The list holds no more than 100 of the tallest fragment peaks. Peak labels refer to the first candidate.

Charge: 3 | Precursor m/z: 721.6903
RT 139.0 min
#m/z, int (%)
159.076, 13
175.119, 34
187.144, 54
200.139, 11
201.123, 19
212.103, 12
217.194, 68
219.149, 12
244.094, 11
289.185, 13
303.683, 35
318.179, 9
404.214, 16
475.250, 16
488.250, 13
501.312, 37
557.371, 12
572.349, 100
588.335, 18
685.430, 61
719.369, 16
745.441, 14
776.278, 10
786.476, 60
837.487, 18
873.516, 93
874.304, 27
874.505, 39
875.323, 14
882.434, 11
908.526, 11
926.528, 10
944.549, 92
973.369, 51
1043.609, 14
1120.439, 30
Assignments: 175.119 y1+, 501.312 y4+, 572.349 y5+, 685.430 y6+, 786.476 y7+, 873.516 y8+, 944.549 y9+, 1043.609 y10+, 874.304 b8+, 973.369 b9+, 1120.439 b10+, 926.528 y9-H2O+, 159.076 a2+, 244.094 internal-QD, 318.179 internal-AVF
ID: ADDEQDEAVFVASTIANIVR
Match confidence: 99%
Modifications: none; Formula: C92H147N25O35; Theoretical neutral mass: 2162.0491 Da; Mass error: -0.0 ppm; Explained intensity: 60%; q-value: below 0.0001; Taxon: Streptococcus mutans

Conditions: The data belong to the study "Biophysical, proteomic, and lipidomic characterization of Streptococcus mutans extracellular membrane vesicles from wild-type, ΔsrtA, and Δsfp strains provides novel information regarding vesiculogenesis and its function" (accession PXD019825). Species of origin: Streptococcus mutans serotype C. Experimental condition: material: cytoplasmic membrane; medium: Terleckyj defined medium; genotype: wild type. Digestion enzyme: trypsin. Source instrument: Q Exactive HF.